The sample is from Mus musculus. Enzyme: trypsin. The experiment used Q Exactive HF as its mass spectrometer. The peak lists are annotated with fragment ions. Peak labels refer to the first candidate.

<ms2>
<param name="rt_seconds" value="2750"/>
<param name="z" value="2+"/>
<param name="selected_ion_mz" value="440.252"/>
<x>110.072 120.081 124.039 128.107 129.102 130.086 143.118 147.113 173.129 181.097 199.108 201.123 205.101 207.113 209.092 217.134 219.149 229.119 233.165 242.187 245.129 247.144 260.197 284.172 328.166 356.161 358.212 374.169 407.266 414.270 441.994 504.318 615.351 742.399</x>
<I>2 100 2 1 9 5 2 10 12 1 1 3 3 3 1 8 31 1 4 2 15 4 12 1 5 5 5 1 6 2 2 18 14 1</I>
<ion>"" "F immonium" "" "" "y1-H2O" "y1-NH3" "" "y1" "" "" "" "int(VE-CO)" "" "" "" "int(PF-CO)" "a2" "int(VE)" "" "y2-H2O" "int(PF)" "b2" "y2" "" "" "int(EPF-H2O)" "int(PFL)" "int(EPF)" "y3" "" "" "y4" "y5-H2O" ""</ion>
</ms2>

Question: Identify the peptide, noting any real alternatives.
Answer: FVEPFLK (prob. 99%)

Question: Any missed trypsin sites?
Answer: Zero.

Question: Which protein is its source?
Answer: Pre-mRNA-processing-splicing factor 8 (Prpf8, Q99PV0), residues 383 to 389.